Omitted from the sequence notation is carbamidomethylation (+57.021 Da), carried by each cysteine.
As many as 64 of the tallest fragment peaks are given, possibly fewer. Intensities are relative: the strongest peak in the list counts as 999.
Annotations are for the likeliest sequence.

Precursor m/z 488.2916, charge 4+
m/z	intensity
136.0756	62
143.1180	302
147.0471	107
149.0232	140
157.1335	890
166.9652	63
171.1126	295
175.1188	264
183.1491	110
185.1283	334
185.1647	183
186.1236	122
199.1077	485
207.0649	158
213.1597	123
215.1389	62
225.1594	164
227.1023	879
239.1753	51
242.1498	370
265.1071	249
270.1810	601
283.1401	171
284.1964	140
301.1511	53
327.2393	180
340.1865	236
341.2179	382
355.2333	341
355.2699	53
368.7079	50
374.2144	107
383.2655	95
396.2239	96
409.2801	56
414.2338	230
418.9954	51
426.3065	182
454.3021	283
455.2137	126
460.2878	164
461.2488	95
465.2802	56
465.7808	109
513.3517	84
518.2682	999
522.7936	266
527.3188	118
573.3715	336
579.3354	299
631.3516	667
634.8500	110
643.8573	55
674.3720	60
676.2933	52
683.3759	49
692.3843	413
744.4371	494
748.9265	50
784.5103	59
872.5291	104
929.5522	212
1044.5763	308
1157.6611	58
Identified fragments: y1 175.1188 | y3 374.2144 | y4 461.2488 | y5 518.2682 | y6 631.3516 | y7 744.4371 | y8 872.5291 | y9 929.5522 | y9(2+) 465.2802 | y10 1044.5763 | y10(2+) 522.7936 | y11 1157.6611 | y11(2+) 579.3354 | y12(2+) 643.8573 | y13(2+) 692.3843 | y14(2+) 748.9265 | b2 185.1283 | b3 242.1498 | b4 355.2333 | b5 454.3021 | y12-18(2+) 634.8500 | y13-18(2+) 683.3759 | a2 157.1335 | a4 327.2393 | a5 426.3065 | int(IG-28) 143.1180 | int(IG) 171.1126 | int(LV-28) 185.1647 | int(GK) 186.1236 | int(PE-28) 199.1077 | int(LV) 213.1597 | int(PE) 227.1023 | int(GLV) 270.1810 | int(IGL) 284.1964 | int(N(deam)GK) 301.1511 | int(IPE) 340.1865 | int(KLI) 355.2699 | int(IGLV) 383.2655 | int(LN(deam)GK) 414.2338 | int(PELN(deam)) 455.2137
Match: AIGLVIPELN(deam)GKLIGSAQR
Reliability: confident
Could also be: none
Molecular formula: C87H152N24O26 | Theoretical neutral mass: 1949.1310 Da | Mass error: +3.2 ppm | Matched intensity: 79% | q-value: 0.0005 | From protein: Glyceraldehyde-3-phosphate dehydrogenase (gap, C7GDN3) | Protein positions: 218-236 | Order not shown by the fragments: A1-I2, A17-Q18

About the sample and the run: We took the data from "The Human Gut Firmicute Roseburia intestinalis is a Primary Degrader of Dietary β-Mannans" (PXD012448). Source organism: Roseburia intestinalis L1-82. Sample details: strain: L1-82; genome: PRJNA30005; medium: YCFA with 0.5% acetylated galactoglucomannan; time: mid-exponential phase. Digestion of the proteins employed trypsin. Spectra from Q Exactive, fragmentation method HCD.